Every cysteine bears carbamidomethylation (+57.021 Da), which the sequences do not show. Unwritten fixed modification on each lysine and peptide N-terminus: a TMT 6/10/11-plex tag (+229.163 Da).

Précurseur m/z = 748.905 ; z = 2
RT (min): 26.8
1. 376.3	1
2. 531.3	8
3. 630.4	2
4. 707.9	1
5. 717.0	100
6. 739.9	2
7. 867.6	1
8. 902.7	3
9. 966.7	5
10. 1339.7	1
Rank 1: EGDVTSGM(ox)VK
Estimated probability: 90%
Mods: oxidation on M8; Molecular formula: C57[13C]8H111N13[15N]2O22S; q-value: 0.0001; Source protein: Zinc finger RNA-binding protein (ZFR, Q96KR1); Position in protein: 879-888; Species: Homo sapiens; Stretches of unproven order: E1-D3, T5-V9
Ion assignments:
- 376.3: y1
- 867.6: y6
- 966.7: y7
- 531.3: b3
- 630.4: b4

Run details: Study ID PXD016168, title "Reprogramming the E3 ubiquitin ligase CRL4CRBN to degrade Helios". Taxonomy: Homo sapiens. Experimental condition: run type: fraction series; strain: Jurkat; material: cells; health: T-cell acute lymphoblastic leukemia cell line; time: 4 hours; tmt channels: vehicle (DMSO) x3, ALV1 1 µM, ALV2 1 µM; fraction: 17. The digestion used trypsin. Recorded with CID fragmentation (instrument: Orbitrap Fusion Lumos). Fragments were measured at unit resolution, so match them within 0.5 m/z.